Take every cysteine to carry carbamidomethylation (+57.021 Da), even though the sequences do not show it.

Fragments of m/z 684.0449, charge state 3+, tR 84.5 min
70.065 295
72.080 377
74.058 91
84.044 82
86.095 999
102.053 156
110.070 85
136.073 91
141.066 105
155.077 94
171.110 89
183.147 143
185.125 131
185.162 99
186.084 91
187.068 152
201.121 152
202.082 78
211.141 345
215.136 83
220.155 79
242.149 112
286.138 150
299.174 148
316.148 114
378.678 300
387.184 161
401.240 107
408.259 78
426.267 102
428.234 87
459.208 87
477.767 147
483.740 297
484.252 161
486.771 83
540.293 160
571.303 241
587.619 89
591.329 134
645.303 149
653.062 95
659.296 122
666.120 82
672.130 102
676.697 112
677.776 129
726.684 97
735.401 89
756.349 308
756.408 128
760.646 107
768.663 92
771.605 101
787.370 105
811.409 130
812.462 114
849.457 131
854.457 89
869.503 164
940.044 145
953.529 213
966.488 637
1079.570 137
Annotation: y(5) = 659.30 | y(6) +P = 756.35 | y(6) 2+ = 378.68 | y(8) +PL = 966.49 | y(8) 2+ = 483.74 | y(9) +I = 1079.57 | y(9) 2+ = 540.29 | b(3) +GEV = 286.14 | b(4) +T = 387.18 | b(6) +AI = 571.30 | b(9)-H2O = 854.46 | b(10)-H2O = 953.53 | int(IP-CO) = 183.15 | int(VT) = 201.12 | int(IP) = 211.14 | int(VTTV) = 401.24 | immonium P = 70.07 | immonium V = 72.08 | immonium T = 74.06 | immonium E-H2O = 84.04 | immonium L/I = 86.10 | immonium E = 102.05
Ranked matches:
1) GEVTAIVTTVIPLPPEEER (confidence 0.90)
Calculated mass: 2049.0994 Da
Bond coverage: 7 of 18
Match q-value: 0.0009
From protein: ATP synthase subunit O (L484_012522, W9QMG5)
Residues: 204-222
Observed mass: 2049.113 Da
Residues whose order the peaks leave open: G1-V3, A5-I6, V7-V10, P12-L13, P15-R19

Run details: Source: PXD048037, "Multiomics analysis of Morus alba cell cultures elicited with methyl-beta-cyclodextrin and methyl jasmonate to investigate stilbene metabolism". Derived from Morus alba. Protease: trypsin. Spectra were acquired by CID fragmentation; the instrument was 6550 iFunnel Q-TOF LC/MS.